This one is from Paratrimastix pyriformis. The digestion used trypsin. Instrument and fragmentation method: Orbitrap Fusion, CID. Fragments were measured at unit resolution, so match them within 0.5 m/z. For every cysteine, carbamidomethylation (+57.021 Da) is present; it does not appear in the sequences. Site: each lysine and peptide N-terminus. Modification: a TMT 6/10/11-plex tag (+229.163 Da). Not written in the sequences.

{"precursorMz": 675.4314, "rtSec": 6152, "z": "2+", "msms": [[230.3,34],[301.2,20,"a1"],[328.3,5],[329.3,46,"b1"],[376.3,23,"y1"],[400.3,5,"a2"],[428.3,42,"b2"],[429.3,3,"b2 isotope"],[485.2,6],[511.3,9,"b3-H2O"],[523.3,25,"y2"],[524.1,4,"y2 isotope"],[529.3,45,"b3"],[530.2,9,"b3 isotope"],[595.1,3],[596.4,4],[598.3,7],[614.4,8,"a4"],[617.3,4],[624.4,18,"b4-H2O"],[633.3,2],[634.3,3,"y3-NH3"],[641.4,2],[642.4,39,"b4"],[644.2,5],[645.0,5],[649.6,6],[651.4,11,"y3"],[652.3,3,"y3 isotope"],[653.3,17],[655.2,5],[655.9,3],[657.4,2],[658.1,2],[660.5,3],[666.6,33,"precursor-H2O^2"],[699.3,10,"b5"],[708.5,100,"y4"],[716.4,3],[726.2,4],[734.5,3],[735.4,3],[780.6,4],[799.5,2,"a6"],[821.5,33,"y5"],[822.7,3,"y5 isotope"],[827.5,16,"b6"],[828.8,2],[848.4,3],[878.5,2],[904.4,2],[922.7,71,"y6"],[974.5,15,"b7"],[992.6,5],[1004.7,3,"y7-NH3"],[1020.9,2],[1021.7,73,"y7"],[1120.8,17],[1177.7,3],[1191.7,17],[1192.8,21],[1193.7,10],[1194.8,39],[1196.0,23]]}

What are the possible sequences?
{"VVTIGQFK": "very high, 99%"}

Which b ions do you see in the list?
b1, b2, b3, b4, b5, b6 and b7.

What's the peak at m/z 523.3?
m/z 523.3 = y2; the last 2 residues (FK), charge 1+.

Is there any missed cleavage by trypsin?
Missed sites: 0.